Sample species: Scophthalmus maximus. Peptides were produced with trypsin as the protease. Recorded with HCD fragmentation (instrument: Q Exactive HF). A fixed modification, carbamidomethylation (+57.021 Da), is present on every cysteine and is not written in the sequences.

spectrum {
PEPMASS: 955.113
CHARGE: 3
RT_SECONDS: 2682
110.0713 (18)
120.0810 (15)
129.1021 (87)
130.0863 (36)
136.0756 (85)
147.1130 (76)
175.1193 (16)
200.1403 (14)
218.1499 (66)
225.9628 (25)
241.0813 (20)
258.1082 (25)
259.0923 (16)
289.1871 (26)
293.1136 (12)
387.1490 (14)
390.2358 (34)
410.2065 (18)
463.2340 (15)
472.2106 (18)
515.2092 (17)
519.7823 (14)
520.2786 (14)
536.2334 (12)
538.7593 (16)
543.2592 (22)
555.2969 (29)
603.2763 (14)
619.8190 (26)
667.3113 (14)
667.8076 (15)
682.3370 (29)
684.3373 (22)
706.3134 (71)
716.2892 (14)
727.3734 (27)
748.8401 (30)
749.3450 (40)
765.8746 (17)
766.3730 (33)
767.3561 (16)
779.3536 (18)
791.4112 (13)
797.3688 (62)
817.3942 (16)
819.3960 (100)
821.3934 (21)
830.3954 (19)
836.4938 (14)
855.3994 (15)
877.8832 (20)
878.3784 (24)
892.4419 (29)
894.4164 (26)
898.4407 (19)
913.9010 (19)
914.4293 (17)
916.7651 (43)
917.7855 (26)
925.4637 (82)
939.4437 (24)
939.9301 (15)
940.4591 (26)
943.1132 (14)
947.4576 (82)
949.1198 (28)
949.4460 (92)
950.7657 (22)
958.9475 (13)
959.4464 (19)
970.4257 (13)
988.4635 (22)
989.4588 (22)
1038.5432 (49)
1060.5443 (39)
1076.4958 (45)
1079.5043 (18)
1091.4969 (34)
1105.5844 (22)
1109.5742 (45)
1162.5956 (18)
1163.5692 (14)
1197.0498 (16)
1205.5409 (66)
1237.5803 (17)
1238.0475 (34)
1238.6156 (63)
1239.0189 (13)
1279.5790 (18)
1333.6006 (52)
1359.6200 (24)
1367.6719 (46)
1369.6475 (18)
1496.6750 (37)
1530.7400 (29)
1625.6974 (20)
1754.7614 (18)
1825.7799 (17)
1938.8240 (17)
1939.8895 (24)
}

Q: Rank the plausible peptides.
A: DRAEAYIQEEQYEEAIKDYETAAK
P(correct): 0.99
Other contenders: nothing close

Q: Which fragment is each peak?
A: 819.3960 -> b7, 949.4460 -> precursor-17^3+, 129.1021 -> y1-18, 136.0756 -> immonium Y, 947.4576 -> b8, 925.4637 -> y8, 147.1130 -> y1, 706.3134 -> b6, 218.1499 -> y2, 1205.5409 -> b10, 1238.6156 -> y11, 797.3688 -> y7, 1333.6006 -> b11, 1038.5432 -> y9, 1367.6719 -> y12, 1109.5742 -> y10, 1076.4958 -> b9, 749.3450 -> b12^2+ M+1, 1496.6750 -> b12, 130.0863 -> y1-17, 390.2358 -> y4, 1091.4969 -> b18^2+, 748.8401 -> b12^2+, 1530.7400 -> y13, 682.3370 -> y6, 555.2969 -> y10^2+, 949.1198 -> precursor-18^3+, 289.1871 -> y3, 894.4164 -> y15^2+, 619.8190 -> y11^2+, 258.1082 -> QE internal, 878.3784 -> b14^2+ M+1, 543.2592 -> b5, 684.3373 -> y12^2+, 821.3934 -> y14-17^2+, 1625.6974 -> b13, 241.0813 -> EE-18 internal, 877.8832 -> b14^2+, 959.4464 -> y16^2+ M+1, 1079.5043 -> y18^2+, 472.2106 -> b4, 779.3536 -> y7-18, 1754.7614 -> b14, 1279.5790 -> b21-17^2+, 410.2065 -> b7^2+, 1825.7799 -> b15, 515.2092 -> QEEQ internal, 765.8746 -> y13^2+, 538.7593 -> b9^2+, 259.0923 -> EE internal, 463.2340 -> y8^2+, 667.8076 -> b11^2+ M+1, 387.1490 -> QEE internal, 520.2786 -> IKDY internal, 519.7823 -> y9^2+, 200.1403 -> y2-18, 667.3113 -> b11^2+, 603.2763 -> b10^2+, 958.9475 -> y16^2+, 293.1136 -> YE internal, 536.2334 -> KDYE internal

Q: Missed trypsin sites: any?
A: Uncut after R2 and K17; total 2.

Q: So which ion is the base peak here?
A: That peak, m/z 819.3960, is b7: the first 7 residues (DRAEAYI), charge 1+.

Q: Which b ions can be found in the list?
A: b4, b5, b6, b7, b8, b9, b10, b11, b12, b13, b14, b15 and b18.

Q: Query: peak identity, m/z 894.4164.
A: m/z: 894.4164 | Ion: y15^2+ | Description: the last 15 residues (EQYEEAIKDYETAAK), charge 2+